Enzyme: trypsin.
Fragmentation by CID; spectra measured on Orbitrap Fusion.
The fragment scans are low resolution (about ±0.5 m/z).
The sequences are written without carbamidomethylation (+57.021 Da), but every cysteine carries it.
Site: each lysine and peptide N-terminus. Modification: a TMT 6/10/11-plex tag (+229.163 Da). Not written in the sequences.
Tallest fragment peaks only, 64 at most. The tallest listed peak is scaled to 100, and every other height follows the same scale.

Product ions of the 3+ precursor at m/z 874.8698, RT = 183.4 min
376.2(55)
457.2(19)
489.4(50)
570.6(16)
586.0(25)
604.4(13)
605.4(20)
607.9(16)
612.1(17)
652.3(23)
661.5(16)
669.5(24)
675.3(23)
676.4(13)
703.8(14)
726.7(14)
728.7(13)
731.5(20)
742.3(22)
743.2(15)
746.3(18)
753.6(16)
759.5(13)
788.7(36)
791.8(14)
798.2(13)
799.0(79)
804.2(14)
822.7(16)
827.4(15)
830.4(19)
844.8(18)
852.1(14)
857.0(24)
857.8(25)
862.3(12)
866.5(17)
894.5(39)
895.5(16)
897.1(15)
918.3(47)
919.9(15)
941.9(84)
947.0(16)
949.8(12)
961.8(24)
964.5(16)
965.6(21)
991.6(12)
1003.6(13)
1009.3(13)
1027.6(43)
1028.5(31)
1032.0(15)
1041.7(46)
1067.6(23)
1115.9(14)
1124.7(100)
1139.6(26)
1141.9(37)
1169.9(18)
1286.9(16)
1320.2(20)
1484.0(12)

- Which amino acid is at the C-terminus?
  It is lysine (K).

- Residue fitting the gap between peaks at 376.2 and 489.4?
  Gap: 113.2 | Match: leucine or isoleucine (L/I) | Residue mass: 113.1

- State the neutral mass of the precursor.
  A neutral mass of 2621.588 Da follows from (m/z − 1.00728) × 3.

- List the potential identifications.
  - LINNETIPVIM[+15.9949]PLVVELLK: secure

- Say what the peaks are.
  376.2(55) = y1
457.2(19) = unknown
489.4(50) = y2
570.6(16) = unknown
586.0(25) = unknown
604.4(13) = unknown
605.4(20) = unknown
607.9(16) = unknown
612.1(17) = unknown
652.3(23) = unknown
661.5(16) = unknown
669.5(24) = unknown
675.3(23) = unknown
676.4(13) = unknown
703.8(14) = unknown
726.7(14) = unknown
728.7(13) = unknown
731.5(20) = y4
742.3(22) = b11²⁺
743.2(15) = unknown
746.3(18) = unknown
753.6(16) = unknown
759.5(13) = unknown
788.7(36) = unknown
791.8(14) = unknown
798.2(13) = unknown
799.0(79) = y12²⁺
804.2(14) = unknown
822.7(16) = unknown
827.4(15) = unknown
830.4(19) = y5
844.8(18) = unknown
852.1(14) = unknown
857.0(24) = unknown
857.8(25) = unknown
862.3(12) = unknown
866.5(17) = unknown
894.5(39) = unknown
895.5(16) = unknown
897.1(15) = unknown
918.3(47) = unknown
919.9(15) = unknown
941.9(84) = unknown
947.0(16) = b15²⁺
949.8(12) = unknown
961.8(24) = unknown
964.5(16) = unknown
965.6(21) = unknown
991.6(12) = unknown
1003.6(13) = unknown
1009.3(13) = unknown
1027.6(43) = b7 or y16²⁺
1028.5(31) = unknown
1032.0(15) = unknown
1041.7(46) = unknown
1067.6(23) = b17²⁺
1115.9(14) = unknown
1124.7(100) = b8
1139.6(26) = y8
1141.9(37) = unknown
1169.9(18) = unknown
1286.9(16) = y9
1320.2(20) = unknown
1484.0(12) = b11

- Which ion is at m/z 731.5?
  Peak m/z 731.5 -> y4: the last 4 residues (ELLK), charge 1+.

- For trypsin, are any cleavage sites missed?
  No missed cleavages.